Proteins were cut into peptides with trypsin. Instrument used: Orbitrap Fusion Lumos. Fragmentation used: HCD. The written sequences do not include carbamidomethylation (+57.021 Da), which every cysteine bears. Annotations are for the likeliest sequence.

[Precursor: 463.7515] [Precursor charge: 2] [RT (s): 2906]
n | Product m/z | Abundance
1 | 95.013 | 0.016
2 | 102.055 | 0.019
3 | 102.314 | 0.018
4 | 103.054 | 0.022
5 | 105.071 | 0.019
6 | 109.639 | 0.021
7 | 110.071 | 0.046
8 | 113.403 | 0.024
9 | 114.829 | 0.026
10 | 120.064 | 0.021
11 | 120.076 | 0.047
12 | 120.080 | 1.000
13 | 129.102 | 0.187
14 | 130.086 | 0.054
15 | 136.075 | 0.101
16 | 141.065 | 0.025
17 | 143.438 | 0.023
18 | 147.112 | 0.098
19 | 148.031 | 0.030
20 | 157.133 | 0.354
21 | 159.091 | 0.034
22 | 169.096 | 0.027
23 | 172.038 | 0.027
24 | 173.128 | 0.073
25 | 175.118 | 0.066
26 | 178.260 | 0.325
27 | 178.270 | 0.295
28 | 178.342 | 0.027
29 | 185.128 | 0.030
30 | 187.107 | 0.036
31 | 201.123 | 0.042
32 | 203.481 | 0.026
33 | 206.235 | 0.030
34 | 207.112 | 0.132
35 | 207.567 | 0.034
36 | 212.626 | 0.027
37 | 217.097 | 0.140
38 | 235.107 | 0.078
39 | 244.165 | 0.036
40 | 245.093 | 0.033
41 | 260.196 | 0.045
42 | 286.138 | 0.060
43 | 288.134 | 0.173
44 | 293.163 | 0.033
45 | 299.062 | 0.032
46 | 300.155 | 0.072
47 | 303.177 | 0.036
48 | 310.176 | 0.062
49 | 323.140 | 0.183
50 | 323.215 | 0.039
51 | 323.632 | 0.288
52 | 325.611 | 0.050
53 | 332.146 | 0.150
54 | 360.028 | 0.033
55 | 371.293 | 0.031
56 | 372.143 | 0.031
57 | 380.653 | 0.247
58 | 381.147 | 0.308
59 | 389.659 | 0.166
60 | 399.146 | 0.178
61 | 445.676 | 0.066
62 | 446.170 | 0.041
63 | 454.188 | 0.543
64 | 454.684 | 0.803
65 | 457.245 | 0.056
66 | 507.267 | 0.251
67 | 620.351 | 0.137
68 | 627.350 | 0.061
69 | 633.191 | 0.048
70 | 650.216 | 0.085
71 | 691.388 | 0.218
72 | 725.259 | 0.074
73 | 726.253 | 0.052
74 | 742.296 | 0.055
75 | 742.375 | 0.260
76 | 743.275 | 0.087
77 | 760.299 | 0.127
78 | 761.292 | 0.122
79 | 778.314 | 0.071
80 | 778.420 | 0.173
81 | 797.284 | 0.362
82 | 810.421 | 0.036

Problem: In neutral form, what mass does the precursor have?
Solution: Neutral mass: 925.488 Da; formula: (m/z − 1.00728) × 2.

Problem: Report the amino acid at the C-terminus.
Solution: K, that is, lysine.

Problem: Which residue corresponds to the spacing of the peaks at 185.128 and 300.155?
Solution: Here the gap is 115.027, a match for aspartate (D) with its residue mass of 115.027.

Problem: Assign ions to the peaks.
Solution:
  147.11 y1
  310.18 y2
  457.25 y3
  627.35 y5
  742.38 y6
  185.13 b2
  300.16 b3
  129.10 y1-H2O
  130.09 y1-NH3
  157.13 a2
  286.14 DVA internal
  120.08 immonium F
  136.08 immonium Y

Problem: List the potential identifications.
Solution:
1. ALDVAFYK (secure, 98%)